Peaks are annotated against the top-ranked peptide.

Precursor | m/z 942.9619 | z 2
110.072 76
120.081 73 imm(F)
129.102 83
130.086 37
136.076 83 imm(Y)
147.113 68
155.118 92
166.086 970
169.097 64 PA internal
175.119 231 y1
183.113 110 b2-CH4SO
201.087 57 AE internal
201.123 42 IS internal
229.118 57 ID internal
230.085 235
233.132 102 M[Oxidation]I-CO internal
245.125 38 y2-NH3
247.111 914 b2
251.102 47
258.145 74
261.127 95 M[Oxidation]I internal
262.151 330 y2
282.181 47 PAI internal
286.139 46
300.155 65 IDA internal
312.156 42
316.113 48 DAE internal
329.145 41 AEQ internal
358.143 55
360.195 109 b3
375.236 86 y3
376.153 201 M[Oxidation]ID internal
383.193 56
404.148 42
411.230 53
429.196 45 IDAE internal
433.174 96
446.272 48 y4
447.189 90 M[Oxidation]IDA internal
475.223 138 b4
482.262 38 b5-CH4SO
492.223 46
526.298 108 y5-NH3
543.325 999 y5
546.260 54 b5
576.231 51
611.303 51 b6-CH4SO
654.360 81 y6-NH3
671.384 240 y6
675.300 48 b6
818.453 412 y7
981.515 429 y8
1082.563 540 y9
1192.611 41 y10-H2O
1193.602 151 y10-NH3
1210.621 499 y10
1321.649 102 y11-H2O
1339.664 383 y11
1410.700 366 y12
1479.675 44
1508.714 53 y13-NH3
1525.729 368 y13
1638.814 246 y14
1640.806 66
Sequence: VM[Oxidation]IDAEQTYFQPAISR [high]
Modifications: oxidation on M2
Elemental formula: C83H129N21O27S
Calculated monoisotopic mass: 1883.9087 Da
Explained intensity: 78%
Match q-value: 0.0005
Observed mass: 1883.909 Da

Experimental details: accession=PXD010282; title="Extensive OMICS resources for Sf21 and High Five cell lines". The study's record names Spodoptera frugiperda and Trichoplusia ni. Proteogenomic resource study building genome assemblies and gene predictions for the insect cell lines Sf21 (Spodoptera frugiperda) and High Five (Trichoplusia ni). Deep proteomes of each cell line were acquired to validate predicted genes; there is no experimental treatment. Conditions of this sample: strain: Sf21; material: cells; extract: tryptic peptides, high pH reversed-phase prefractionated; method: MaxQuant Andromeda peak list, HCD FTMS. Proteins were cut into peptides with trypsin. Peaks come from MaxQuant's processed lists, in which most multiply charged fragments are given as 1+.